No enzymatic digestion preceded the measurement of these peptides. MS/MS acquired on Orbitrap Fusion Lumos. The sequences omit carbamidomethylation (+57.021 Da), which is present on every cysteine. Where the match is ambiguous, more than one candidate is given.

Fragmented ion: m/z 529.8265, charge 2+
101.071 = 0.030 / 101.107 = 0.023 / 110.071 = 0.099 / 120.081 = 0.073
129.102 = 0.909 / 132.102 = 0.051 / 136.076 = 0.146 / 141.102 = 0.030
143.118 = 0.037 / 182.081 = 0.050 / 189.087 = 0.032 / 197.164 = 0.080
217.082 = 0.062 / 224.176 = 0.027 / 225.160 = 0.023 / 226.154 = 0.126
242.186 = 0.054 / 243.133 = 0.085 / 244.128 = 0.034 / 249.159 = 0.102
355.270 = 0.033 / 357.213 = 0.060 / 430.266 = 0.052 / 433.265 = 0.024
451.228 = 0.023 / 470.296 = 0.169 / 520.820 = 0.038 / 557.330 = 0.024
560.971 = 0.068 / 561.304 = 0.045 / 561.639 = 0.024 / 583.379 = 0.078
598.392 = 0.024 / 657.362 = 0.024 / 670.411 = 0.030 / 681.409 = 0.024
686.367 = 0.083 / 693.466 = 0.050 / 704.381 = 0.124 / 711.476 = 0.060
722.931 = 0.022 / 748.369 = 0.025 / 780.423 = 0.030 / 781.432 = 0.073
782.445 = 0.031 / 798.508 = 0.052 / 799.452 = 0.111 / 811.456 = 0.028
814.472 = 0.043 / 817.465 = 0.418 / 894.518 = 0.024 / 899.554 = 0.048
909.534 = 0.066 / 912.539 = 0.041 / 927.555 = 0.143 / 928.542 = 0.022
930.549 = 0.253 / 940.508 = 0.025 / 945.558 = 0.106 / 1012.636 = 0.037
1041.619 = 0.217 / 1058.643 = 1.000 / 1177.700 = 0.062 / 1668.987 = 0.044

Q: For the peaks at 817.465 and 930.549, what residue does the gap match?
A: gap=113.084; residue=leucine or isoleucine (L/I); residue mass=113.084

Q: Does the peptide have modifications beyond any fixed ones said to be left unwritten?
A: Negative.

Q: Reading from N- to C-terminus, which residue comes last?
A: Residue: leucine or isoleucine (L/I).

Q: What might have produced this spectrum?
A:
#1 KLLDKISEL (very strong, 99%)

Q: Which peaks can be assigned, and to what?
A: 132.102 y1, 704.381 y6, 817.465 y7, 930.549 y8, 242.186 b2, 355.270 b3, 470.296 b4, 598.392 b5, 711.476 b6, 798.508 b7, 927.555 b8, 243.133 y2-18, 686.367 y6-18, 799.452 y7-18, 912.539 y8-18, 224.176 b2-18, 225.160 b2-17, 693.466 b6-18, 909.534 b8-18, 101.107 a1, 899.554 a8, 520.820 precursor-18^2+, 1058.643 precursor, 357.213 LDK internal

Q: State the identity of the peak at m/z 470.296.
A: m/z: 470.296 | Ion: b4 | Description: the first 4 residues (KLLD), charge 1+